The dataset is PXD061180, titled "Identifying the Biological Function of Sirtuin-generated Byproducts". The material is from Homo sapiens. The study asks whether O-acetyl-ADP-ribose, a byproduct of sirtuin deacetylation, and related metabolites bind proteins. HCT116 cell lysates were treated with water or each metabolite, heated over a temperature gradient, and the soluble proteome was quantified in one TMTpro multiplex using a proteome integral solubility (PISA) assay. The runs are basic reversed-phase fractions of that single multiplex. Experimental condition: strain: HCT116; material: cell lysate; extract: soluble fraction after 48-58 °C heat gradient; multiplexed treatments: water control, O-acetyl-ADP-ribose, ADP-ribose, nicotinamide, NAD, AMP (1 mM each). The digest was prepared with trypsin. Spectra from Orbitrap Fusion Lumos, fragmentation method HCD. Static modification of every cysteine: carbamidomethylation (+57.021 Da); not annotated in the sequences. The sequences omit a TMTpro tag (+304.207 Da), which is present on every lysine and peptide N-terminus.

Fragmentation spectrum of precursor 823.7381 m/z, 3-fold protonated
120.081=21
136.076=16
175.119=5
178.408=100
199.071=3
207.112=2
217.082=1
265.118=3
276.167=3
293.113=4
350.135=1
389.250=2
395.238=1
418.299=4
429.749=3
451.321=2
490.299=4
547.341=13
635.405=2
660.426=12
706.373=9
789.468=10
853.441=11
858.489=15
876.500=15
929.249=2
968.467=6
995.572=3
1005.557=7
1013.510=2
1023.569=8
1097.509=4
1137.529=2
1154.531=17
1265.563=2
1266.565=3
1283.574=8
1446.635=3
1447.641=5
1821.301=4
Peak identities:
m/z 175.119: y1 +R
m/z 276.167: y2 +T
m/z 389.250: y3 +L
m/z 490.299: y4 +T
m/z 706.373: y6 +SE
m/z 853.441: y7 +F
m/z 968.467: y8 +D
m/z 1097.509: y9 +E
m/z 1154.531: y10 +G
m/z 1283.574: y11 +E
m/z 1446.635: y12 +Y
m/z 418.299: b1 +I
m/z 547.341: b2 +E
m/z 660.426: b3 +I
m/z 789.468: b4 +E
m/z 876.500: b5 +S
m/z 1023.569: b6 +F
m/z 1265.563: y11-H2O
m/z 858.489: b5-H2O
m/z 1005.557: b6-H2O
m/z 995.572: a6
m/z 199.071: internal ES-H2O
m/z 217.082: internal ES
m/z 265.118: internal YE-CO
m/z 293.113: internal YE
m/z 350.135: internal YEG
m/z 120.081: immonium F
m/z 136.076: immonium Y
m/z 1447.641: y12 isotope
Best candidate: IEIESFYEGEDFSETLTR (0.99)
Elemental formula: C104[13C]7H166N22[15N]2O39
Monoisotopic mass: 2468.1920 Da
Backbone bonds with an ion: 16 of 17
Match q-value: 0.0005
Protein match: Endoplasmic reticulum chaperone BiP (HSPA5, P11021)
Neutral mass: 2468.192 Da